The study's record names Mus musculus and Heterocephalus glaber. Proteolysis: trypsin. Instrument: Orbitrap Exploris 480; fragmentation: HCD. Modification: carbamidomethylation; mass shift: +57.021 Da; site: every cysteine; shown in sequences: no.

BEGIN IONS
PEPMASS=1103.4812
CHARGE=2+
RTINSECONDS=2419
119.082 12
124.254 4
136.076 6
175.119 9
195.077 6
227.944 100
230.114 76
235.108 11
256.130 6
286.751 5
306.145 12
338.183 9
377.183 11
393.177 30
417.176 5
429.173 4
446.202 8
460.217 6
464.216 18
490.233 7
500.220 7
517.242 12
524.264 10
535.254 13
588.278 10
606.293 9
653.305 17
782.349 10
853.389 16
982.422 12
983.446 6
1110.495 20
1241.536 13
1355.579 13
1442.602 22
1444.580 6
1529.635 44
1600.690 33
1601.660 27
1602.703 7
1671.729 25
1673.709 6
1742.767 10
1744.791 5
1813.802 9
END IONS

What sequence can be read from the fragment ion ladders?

The precursor ion at m/z 1103.4812 carries charge 2+, so its neutral mass is 2204.948 Da.

Stepping through the y ions from the C-terminus, beginning from water plus a proton (19.018):
y1 175.119: +156.101 = R
y2 338.183: +163.064 = Y
y3 524.264: +186.081 = W
y4 653.305: +129.041 = E
y5 782.349: +129.044 = E
y6 853.389: +71.040 = A
y7 982.422: +129.033 = E
y8 1110.495: +128.073 = Q
y9 1241.536: +131.041 = M
y10 1355.579: +114.043 = N
y11 1442.602: +87.023 = S
y12 1529.635: +87.033 = S
y13 1600.690: +71.055 = A
y14 1671.729: +71.039 = A
y15 1742.767: +71.038 = A
y16 1813.802: +71.035 = A
MH+ minus the last y ion: 392.15 = an unresolved gap

Stepping through the b ions from the N-terminus, beginning from a proton (1.007):
b2 230.114: +229.107 = perhaps Q + T (order unknown)
b3 393.177: +163.063 = Y
b4 464.216: +71.039 = A
b5 535.254: +71.038 = A
b6 606.293: +71.039 = A

Result: [229.107 Da]YAAAASSNMQEAEEWYR, incomplete where a mass is shown.

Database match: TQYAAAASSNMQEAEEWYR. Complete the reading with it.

TQ weighs 229.106, for the gap of 229.107.
The whole peptide comes to 2204.943 Da, against 2204.948 measured.

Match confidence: very high
Fragment assignments: Y immonium at 136.076, y1+ at 175.119, b2+ at 230.114, internal YA at 235.108, internal YAA at 306.145, y2+ at 338.183, internal YAAA at 377.183, b3+ at 393.177, b4-H2O+ at 446.202, b4+ at 464.216, b5-H2O+ at 517.242, y3+ at 524.264, b5+ at 535.254, b6-H2O+ at 588.278, b6+ at 606.293, y4+ at 653.305, y5+ at 782.349, y6+ at 853.389, y7+ at 982.422, y8+ at 1110.495, y9+ at 1241.536, y10+ at 1355.579, y11+ at 1442.602, y12+ at 1529.635, y13+ at 1600.690, y14+ at 1671.729, y15+ at 1742.767, y16+ at 1813.802